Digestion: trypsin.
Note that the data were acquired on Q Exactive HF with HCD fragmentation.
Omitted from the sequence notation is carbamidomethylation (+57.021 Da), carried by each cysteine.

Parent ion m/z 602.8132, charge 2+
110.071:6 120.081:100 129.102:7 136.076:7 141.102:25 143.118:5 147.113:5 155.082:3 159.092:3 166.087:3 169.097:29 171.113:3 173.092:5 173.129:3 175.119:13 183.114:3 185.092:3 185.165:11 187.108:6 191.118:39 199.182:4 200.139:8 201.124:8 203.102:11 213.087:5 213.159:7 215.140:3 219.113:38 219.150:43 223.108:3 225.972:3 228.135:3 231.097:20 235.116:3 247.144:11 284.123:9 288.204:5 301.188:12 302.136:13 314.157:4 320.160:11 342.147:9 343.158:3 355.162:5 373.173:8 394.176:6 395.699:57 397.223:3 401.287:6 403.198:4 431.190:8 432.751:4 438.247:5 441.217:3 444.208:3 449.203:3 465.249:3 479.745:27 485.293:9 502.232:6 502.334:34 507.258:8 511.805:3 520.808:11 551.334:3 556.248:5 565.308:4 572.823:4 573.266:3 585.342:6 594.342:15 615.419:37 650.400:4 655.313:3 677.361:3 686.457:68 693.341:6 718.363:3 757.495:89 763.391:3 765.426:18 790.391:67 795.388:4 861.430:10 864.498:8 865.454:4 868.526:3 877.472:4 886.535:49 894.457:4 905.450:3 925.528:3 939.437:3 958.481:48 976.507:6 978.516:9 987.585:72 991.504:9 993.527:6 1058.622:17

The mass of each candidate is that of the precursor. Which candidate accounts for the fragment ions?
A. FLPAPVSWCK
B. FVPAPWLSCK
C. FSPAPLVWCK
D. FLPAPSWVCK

B, that is, FVPAPWLSCK.

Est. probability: 99%
Interpreted peaks:
- 147.113: y1
- 394.176: y3
- 507.258: y4
- 693.341: y5
- 790.391: y6
- 395.699: y6^2
- 861.430: y7
- 958.481: y8
- 479.745: y8^2
- 247.144: b2
- 129.102: y1-H2O
- 397.223: b4-H2O
- 219.150: a2
- 120.081: imm(F)
- 159.092: imm(W)